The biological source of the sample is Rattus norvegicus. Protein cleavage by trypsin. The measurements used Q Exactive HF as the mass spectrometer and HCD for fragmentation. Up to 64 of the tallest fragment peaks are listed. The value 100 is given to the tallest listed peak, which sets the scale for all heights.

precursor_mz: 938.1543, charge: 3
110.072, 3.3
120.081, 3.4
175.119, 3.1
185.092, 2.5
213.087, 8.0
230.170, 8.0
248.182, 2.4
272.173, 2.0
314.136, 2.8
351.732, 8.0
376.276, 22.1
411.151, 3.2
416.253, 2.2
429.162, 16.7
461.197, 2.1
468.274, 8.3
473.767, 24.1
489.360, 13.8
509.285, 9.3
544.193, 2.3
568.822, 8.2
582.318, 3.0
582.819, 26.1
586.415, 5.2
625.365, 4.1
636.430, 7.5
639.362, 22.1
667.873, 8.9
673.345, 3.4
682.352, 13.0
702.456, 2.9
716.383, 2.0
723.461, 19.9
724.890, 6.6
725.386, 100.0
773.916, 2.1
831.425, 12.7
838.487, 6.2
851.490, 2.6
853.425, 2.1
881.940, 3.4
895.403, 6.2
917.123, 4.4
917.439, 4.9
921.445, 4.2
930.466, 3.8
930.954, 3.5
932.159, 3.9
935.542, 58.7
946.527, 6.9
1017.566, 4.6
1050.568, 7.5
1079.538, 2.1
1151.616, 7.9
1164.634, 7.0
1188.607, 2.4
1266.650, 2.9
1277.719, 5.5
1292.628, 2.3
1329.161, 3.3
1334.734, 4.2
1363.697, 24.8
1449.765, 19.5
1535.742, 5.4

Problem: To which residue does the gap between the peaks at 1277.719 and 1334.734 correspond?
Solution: The match is glycine (G): gap 57.015, residue mass 57.021.

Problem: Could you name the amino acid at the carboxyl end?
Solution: Lysine, i.e. K.

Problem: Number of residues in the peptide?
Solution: 19 amino acid residues.

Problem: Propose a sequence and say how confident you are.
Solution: [TMT6plex]-K[TMT6plex]DEDAFLGDPDTDPDSFLK[TMT6plex]
How sure: 0.99

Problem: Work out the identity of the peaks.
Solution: immonium F 120.081, int. DP-28 185.092, int. DP 213.087, cleaved tag 230.170, int. PDT 314.136, b2^2+ 351.732, y1 376.276, b3^2+ 416.253, int. DPDT 429.162, y6^2+ 468.274, b4^2+ 473.767, y2 489.360, b5^2+ 509.285, b6^2+ 582.819, y3 636.430, b7^2+ 639.362, b8^2+ 667.873, y10-18^2+ 673.345, y10^2+ 682.352, b2 702.456, b9-18^2+ 716.383, y4 723.461, b9^2+ 725.386, b10^2+ 773.916, b11^2+ 831.425, y5 838.487, b13-18^2+ 930.466, b13-17^2+ 930.954, parent-18^3+ 932.159, y6 935.542, b4 946.527, b5 1017.566, y7 1050.568, y8 1151.616, b6 1164.634, y9 1266.650, b7 1277.719, b8 1334.734, y10 1363.697, b9 1449.765, y12 1535.742

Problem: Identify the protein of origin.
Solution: Glutathione hydrolase 7 (Ggt7, Q99MZ4), residues 45 to 63.